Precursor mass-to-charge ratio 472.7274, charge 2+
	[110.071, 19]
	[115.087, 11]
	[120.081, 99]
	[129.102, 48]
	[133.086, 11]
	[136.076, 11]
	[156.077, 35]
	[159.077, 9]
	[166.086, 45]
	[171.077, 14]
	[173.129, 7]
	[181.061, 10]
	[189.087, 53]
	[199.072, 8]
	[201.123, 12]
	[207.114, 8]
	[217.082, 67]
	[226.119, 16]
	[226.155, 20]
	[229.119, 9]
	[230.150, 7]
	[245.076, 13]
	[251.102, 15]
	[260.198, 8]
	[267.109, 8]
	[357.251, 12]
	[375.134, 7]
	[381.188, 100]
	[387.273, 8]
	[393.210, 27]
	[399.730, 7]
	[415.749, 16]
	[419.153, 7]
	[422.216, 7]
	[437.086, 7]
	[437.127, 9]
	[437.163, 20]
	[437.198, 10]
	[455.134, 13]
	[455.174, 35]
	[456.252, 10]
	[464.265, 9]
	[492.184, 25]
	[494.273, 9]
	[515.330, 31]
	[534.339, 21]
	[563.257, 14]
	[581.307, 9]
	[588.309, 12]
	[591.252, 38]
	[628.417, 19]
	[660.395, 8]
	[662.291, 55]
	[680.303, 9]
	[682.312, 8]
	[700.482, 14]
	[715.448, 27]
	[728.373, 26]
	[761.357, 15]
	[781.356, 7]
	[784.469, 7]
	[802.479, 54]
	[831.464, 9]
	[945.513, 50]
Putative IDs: {"SEFSIPQH": 0.99}
Error: +0.3 ppm
Intensity explained: 32%
Bonds covered: 5 of 7
Protein match: Suppressor of tumorigenicity 14 protein (ST14, Q9Y5Y6)
Species: Homo sapiens
Measured neutral mass: 943.440 Da
Residues the ladder does not order: S1-E2, P6-Q7
Fragment ions: H immonium at 110.071 | F immonium at 120.081 | y(1) at 156.077 | a(2) at 189.087 | b(2)-H2O at 199.072 | b(2) at 217.082 | y(2)-NH3 at 267.109 | y(3) at 381.188 | y(4) at 494.273 | y(5) at 581.307 | y(6) at 728.373
Probably mixed in: AASSIQRVL/2 at m/z 472.78, with y(3) at 387.273 | y(4) at 515.330 | y(5) at 628.417 | y(6) at 715.448 | y(7) at 802.479

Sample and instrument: The sample was sourced from Homo sapiens. The sample: material: primary tumor tissue (large intestine); clinical group: colorectal adenocarcinoma; extract: HLA class I peptides (W6/32 immunoprecipitation). Take into account that no protease digestion was applied to these peptides. Acquisition was done on Orbitrap Ascend.